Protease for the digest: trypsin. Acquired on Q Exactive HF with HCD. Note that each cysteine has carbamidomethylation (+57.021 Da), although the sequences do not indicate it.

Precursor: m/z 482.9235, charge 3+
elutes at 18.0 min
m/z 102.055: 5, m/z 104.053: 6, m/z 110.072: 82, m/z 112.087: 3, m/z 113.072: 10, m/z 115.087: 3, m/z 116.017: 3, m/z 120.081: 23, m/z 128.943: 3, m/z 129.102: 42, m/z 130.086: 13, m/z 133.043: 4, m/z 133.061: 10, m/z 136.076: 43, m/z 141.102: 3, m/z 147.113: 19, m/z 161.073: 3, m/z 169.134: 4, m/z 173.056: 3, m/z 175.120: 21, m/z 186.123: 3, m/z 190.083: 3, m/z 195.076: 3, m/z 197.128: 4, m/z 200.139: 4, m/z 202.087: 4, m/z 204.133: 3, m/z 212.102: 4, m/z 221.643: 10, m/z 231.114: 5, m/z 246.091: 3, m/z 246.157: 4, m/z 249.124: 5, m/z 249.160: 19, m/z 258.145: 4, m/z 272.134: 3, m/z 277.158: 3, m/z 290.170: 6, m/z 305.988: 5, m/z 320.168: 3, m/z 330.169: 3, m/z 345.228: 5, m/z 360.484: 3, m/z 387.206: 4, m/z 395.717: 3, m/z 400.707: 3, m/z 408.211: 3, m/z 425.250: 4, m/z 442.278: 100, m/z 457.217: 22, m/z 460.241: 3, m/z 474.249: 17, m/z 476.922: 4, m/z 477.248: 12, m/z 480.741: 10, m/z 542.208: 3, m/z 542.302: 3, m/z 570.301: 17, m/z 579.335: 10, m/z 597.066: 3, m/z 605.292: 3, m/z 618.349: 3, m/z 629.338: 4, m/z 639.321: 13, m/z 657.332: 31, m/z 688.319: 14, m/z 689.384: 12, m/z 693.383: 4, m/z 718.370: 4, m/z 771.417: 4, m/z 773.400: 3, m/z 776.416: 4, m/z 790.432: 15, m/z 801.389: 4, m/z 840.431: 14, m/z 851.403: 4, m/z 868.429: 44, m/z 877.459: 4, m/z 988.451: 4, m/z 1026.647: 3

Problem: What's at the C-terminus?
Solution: It is arginine (R).

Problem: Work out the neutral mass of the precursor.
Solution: 1445.749 Da, where the mass equals 3 times (m/z − 1.00728).

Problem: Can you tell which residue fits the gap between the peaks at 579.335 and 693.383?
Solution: Difference 114.048, in line with asparagine (N) (residue mass 114.043).

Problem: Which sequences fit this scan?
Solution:
* RDNALSPNHPVAR (confidence 99%)

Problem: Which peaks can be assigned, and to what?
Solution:
- 442.278: y4
- 110.072: imm H
- 868.429: b8
- 657.332: b6
- 457.217: b4
- 175.120: y1
- 570.301: b5
- 790.432: y7
- 840.431: a8
- 639.321: b6-18
- 477.248: parent-17(3+)
- 221.643: y4(2+)
- 579.335: y5
- 290.170: y5(2+)
- 345.228: y3
- 212.102: int. PN
- 629.338: a6
- 877.459: y8
- 246.157: y2
- 197.128: int. PV
- 169.134: int. PV-28
- 425.250: y4-17
- 851.403: b8-17
- 387.206: y7-17(2+)
- 476.922: parent-18(3+)
- 693.383: y6
- 988.451: b9-17
- 542.302: a5
- 395.717: y7(2+)
- 112.087: imm R-17
- 773.400: y7-17
- 320.168: b6-18(2+)
- 272.134: b2